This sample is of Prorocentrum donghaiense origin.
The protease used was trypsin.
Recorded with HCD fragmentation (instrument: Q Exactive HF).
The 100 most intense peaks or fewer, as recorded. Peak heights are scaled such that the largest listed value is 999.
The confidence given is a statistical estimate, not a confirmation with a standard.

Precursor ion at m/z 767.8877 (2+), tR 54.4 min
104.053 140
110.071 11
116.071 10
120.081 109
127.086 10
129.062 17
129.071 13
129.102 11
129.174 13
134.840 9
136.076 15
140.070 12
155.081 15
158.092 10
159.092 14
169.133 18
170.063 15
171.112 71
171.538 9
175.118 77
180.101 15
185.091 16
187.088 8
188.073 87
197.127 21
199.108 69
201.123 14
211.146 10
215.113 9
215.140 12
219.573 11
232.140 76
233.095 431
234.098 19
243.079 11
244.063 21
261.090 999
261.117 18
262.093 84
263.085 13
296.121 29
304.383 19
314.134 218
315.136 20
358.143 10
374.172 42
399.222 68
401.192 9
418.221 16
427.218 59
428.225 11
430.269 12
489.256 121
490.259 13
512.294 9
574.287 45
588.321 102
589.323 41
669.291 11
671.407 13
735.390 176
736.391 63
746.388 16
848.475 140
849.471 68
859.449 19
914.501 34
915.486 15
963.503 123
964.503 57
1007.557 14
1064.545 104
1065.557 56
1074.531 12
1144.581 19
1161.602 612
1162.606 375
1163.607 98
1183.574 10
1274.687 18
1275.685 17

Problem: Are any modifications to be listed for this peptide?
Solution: Negative.

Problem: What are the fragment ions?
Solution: y1 (175.12); y2 (232.14); y3 (418.22); y4 (489.26); y5 (588.32); y6 (735.39); y7 (848.48); y8 (963.50); y9 (1064.55); y10 (1161.60); y11 (1274.69); b2 (261.09); b3 (374.17); y1-NH3 (158.09); y2-NH3 (215.11); y3-NH3 (401.19); y10-NH3 (1144.58); b2-H2O (243.08); b6-H2O (669.29); a2 (233.10); int. VA (171.11); int. PT (199.11); int. IP (211.15); int. PTD-H2O (296.12); int. PTD (314.13); int. IPTD (427.22); int. PTDIF (574.29); Imm-M (104.05); Imm-F (120.08); Imm-W (159.09); a2 M+1 (234.10); b2 M+1 (262.09); int. PTD M+1 (315.14); int. IPTD M+1 (428.23); y4 M+1 (490.26); y5 M+1 (589.32); y6 M+1 (736.39); y7 M+1 (849.47); y8 M+1 (964.50); y9 M+1 (1065.56); y10 M+1 (1162.61); y10 M+2 (1163.61); y11 M+1 (1275.69)

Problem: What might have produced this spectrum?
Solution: MEIPTDIFVAWGR [near certain, 99%]

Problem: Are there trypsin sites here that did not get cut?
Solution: No.

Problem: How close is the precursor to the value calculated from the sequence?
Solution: The calculated value is m/z 767.8898, and the resulting error is -2.7 ppm.

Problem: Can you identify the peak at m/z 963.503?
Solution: m/z 963.503 is assigned as y8, that is, the last 8 residues (DIFVAWGR), charge 1+.

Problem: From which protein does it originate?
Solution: Uncharacterized protein (PCOR1329_LOCUS73708, A0ABN9XA74, Prorocentrum cordatum), residues 36 to 48.